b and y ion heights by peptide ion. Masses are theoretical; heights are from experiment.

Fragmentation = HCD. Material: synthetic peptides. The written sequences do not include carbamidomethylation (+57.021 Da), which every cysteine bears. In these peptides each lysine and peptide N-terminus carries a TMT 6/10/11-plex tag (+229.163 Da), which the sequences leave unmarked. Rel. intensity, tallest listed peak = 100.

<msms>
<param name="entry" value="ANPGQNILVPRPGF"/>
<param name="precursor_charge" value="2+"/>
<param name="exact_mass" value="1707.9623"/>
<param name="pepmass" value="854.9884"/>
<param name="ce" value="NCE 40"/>
<mz>166.09 223.11 301.21 320.16 415.25 476.26 512.30 569.32 573.31 672.38 695.41 697.38 785.47 811.43 898.55 924.51 1012.59 1037.59 1136.66 1140.65 1197.67 1294.73 1408.77</mz>
<rel>3 4 91 62 100 4 6 19 54 18 4 26 20 61 12 31 13 19 7 6 11 46 13</rel>
<ion>"y1" "y2" "b1" "y3" "b2" "y4" "b3" "b4" "y5" "y6" "b11^2+" "b5" "y7" "b6" "y8" "b7" "y9" "b8" "b9" "y10" "y11" "y12" "y13"</ion>
</msms>

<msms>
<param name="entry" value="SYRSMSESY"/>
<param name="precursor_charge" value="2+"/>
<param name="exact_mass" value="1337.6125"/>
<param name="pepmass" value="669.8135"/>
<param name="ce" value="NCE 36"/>
<mz>182.08 269.11 317.20 362.20 427.72 471.24 480.27 535.76 579.28 636.37 854.44 859.36 941.47 1022.42 1070.51 1157.55</mz>
<rel>76 62 14 14 9 20 23 100 72 5 4 14 9 26 20 5</rel>
<ion>"y1" "y2" "b1" "b4^2+" "b5^2+" "b6^2+" "b2" "b7^2+" "b8^2+" "b3" "b5" "y7" "b6" "y8" "b7" "b8"</ion>
</msms>

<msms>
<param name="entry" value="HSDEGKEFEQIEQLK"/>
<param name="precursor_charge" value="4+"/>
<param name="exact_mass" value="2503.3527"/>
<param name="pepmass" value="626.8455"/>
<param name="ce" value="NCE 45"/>
<mz>184.12 227.63 285.15 349.67 367.23 371.54 376.28 378.18 414.56 454.26 463.58 489.36 556.81 569.29 617.42 621.33 694.86 698.33 746.46 755.35 759.39 823.41 859.55 944.48</mz>
<rel>4 2 23 10 28 28 100 9 20 9 2 53 26 31 28 52 18 7 20 3 32 18 3 1</rel>
<ion>"b1^2+" "b2^2+" "b3^2+" "b4^2+" "b1" "b6^3+" "y1" "b5^2+" "b7^3+" "b2" "b8^3+" "y2" "b6^2+" "b3" "y3" "b7^2+" "b8^2+" "b4" "y4" "b5" "b9^2+" "b10^2+" "y5" "b12^2+"</ion>
</msms>

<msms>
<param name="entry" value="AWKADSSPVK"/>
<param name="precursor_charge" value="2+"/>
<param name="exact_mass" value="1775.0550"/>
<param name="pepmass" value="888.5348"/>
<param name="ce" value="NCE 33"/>
<mz>301.21 376.28 487.29 515.81 572.40 645.40 659.43 700.90 738.43 746.46 844.54 861.49 915.58 932.53 1030.61 1117.64 1204.67</mz>
<rel>21 100 17 20 58 17 13 9 34 88 69 19 13 37 90 13 21</rel>
<ion>"b1" "y1" "b2" "b5^2+" "y3" "y8^2+" "y4" "b9^2+" "y9^2+" "y5" "b3" "y6" "b4" "y7" "b5" "b6" "b7"</ion>
</msms>

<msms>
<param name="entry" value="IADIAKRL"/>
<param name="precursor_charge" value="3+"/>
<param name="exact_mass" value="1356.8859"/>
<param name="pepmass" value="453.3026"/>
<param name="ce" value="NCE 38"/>
<mz>288.20 343.25 358.75 414.29 415.29 472.81 508.33 529.32 535.85 642.40 713.44 716.50 1015.65</mz>
<rel>1 10 65 12 90 1 12 100 17 10 4 2 2</rel>
<ion>"y2" "b1" "y4^2+" "b2" "y5^2+" "y6^2+" "y7^2+" "b3" "b6^2+" "b4" "b5" "y4" "y7"</ion>
</msms>

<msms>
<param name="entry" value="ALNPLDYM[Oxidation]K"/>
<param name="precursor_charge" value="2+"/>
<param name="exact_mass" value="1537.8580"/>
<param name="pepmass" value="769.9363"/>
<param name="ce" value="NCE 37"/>
<mz>301.21 376.28 414.29 506.27 523.31 528.33 625.39 686.37 801.40 853.50 914.49 1011.54 1016.56 1125.58 1163.60 1238.67</mz>
<rel>79 30 62 1 4 100 10 12 5 64 2 9 11 3 1 1</rel>
<ion>"b1" "y1" "b2" "y6^2+" "y2" "b3" "b4" "y3" "y4" "b6" "y5" "y6" "b7" "y7" "b8" "y8"</ion>
</msms>

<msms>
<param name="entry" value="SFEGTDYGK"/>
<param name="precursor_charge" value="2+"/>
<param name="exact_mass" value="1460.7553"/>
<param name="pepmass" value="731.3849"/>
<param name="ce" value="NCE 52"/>
<mz>317.20 376.28 433.30 464.27 593.31 596.36 650.33 711.39 751.38 866.41</mz>
<rel>100 16 15 18 14 11 7 1 2 8</rel>
<ion>"b1" "y1" "y2" "b2" "b3" "y3" "b4" "y4" "b5" "b6"</ion>
</msms>

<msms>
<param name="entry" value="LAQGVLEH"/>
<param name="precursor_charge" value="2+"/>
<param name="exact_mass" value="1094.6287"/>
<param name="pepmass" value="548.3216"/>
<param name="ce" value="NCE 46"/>
<mz>156.08 285.12 343.25 398.20 414.29 542.35 599.37 698.44 811.52</mz>
<rel>100 4 31 1 33 39 83 20 2</rel>
<ion>"y1" "y2" "b1" "y3" "b2" "b3" "b4" "b5" "b6"</ion>
</msms>

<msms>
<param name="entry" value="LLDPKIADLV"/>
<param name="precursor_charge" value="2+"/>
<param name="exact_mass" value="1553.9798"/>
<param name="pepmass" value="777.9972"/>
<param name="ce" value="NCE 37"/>
<mz>231.17 343.25 456.34 513.34 569.88 571.37 605.40 662.92 719.46 984.63 1099.66 1212.74</mz>
<rel>6 30 12 12 14 95 11 100 12 54 5 5</rel>
<ion>"y2" "b1" "b2" "b5^2+" "b6^2+" "b3" "b7^2+" "b8^2+" "b9^2+" "y7" "y8" "y9"</ion>
</msms>

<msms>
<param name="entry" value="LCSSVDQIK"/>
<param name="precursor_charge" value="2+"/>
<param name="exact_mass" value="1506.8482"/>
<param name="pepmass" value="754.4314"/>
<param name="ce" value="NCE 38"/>
<mz>343.25 376.28 489.36 503.28 590.32 617.42 677.35 732.45 776.42 831.51 891.44 918.55 1005.58 1019.50 1132.59 1165.61</mz>
<rel>65 100 25 26 12 53 22 19 12 6 51 7 8 25 11 13</rel>
<ion>"b1" "y1" "y2" "b2" "b3" "y3" "b4" "y4" "b5" "y5" "b6" "y6" "y7" "b7" "b8" "y8"</ion>
</msms>